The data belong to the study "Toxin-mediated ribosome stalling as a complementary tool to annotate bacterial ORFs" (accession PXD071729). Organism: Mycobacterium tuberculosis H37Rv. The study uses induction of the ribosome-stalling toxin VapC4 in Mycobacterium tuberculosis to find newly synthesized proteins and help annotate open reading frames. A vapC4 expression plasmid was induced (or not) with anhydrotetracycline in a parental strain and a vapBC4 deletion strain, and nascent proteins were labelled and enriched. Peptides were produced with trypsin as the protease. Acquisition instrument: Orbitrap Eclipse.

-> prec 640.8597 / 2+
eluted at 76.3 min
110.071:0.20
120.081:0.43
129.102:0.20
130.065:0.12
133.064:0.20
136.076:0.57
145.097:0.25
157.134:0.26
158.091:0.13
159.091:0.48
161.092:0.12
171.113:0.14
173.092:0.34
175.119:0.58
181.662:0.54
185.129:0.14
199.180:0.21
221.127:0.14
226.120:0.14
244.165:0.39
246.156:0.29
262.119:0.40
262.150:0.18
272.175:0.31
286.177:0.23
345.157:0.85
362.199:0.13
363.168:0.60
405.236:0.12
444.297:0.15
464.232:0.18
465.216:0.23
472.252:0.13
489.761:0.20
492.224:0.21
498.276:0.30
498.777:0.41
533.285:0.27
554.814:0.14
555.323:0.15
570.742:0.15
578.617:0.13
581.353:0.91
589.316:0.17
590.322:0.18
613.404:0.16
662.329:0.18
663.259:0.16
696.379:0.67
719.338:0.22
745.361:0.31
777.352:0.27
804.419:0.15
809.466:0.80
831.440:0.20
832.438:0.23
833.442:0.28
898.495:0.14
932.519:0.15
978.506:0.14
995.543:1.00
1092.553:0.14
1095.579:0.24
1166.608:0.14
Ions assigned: 175.119: y1 | 444.297: y4 | 581.353: y5 | 696.379: y6 | 809.466: y7 | 405.236: y7++ | 995.543: y8 | 498.276: y8++ | 554.814: y9++ | 173.092: b2 | 286.177: b3 | 472.252: b4 | 158.091: y1-NH3 | 978.506: y8-NH3 | 489.761: y8-NH3++ | 145.097: a2 | 110.071: immonium H | 159.091: immonium W
Best candidate: TAIWIDHGVIR, 0.99
Modified residues: none | Elemental formula: C59H93N17O15 | Monoisotopic mass: 1279.7037 Da | Share of listed intensity explained: 37% | Bonds covered: 7 of 10 | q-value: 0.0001 | Protein match: Probable O-antigen/lipopolysaccharide transport ATP-binding protein ABC transporter RfbE (rfbE, P72047) | Taxon: Mycobacterium tuberculosis | Precursor neutral mass: 1279.705 Da